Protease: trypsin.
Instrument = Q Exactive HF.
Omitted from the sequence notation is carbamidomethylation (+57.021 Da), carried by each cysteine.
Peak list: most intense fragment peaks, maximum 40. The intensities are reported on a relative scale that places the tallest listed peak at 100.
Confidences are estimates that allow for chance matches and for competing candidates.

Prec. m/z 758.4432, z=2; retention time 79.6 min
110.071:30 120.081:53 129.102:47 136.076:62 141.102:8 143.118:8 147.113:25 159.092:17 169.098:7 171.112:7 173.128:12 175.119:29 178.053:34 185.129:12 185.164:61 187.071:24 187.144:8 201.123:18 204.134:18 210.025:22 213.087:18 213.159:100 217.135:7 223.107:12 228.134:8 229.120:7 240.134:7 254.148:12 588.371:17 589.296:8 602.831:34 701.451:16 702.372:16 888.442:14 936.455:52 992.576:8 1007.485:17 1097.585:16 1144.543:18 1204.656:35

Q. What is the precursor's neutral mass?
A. 1514.872 Da = 2 × (m/z − 1.00728).

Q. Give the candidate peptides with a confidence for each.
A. VIVPDYQLSLAIGK (99%)

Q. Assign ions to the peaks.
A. 147.11 (y1+), 204.13 (y2+), 588.37 (y6+), 701.45 (y7+), 992.58 (y9+), 1204.66 (y11+), 602.83 (y11++), 213.16 (b2+), 129.10 (y1-H2O+), 185.16 (a2+), 143.12 (int(IG-CO)), 171.11 (int(IG)), 173.13 (int(LS-CO)), 185.13 (int(LA)), 201.12 (int(LS)), 213.09 (int(PD)), 136.08 (imm. Y)